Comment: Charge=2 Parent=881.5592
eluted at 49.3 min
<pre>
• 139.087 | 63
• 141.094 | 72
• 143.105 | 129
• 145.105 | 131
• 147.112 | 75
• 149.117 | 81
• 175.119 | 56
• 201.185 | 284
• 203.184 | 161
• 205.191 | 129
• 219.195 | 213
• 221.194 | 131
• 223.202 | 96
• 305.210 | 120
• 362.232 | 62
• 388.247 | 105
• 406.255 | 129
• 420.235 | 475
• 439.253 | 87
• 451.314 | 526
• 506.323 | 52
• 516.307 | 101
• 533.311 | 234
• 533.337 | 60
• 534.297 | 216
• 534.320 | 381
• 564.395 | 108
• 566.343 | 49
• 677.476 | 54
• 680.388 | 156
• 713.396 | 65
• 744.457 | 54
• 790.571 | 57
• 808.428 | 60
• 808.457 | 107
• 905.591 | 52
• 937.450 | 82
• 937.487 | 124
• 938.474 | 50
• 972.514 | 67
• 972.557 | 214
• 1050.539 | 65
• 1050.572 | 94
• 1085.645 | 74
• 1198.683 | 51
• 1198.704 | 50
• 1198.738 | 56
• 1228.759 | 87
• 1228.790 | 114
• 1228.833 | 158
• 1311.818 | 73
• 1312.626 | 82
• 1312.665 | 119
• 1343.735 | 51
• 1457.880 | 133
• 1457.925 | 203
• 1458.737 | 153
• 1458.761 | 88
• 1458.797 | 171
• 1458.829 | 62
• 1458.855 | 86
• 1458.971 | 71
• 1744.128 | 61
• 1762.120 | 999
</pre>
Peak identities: 305.210 cleaved tag; 406.255 b1; 439.253 internal PILD; 451.314 y1; 506.323 a2; 516.307 b2-18; 534.320 b2; 564.395 y2; 677.476 y3; 744.457 b4; 790.571 y4; 905.591 y5; 972.557 b6; 1085.645 b7; 1198.738 b8; 1228.833 y8; 1311.818 b9; 1762.120 precursor
Matches:
  [iTRAQ8plex]-TQPILDILLK[iTRAQ8plex] (0.90)
  [iTRAQ8plex]-TQPIVEILLK[iTRAQ8plex] (0.05)
The evidence is split between these peptides.
Modified residues: an iTRAQ 8-plex tag on the N-terminus and an iTRAQ 8-plex tag on K10; Formula: C68[13C]14H144N18[15N]2O21; Calculated monoisotopic mass: 1761.1225 Da; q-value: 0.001; Order not shown by the fragments: P3-I4

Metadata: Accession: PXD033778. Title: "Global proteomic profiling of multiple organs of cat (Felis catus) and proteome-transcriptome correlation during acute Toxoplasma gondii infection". The sample material stems from Felis catus. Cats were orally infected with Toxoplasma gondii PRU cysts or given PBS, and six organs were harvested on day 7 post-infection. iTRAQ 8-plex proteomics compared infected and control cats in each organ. Sample conditions: time: 7 days post-infection. Digestion was done with trypsin. The peptides were measured on TripleTOF 5600.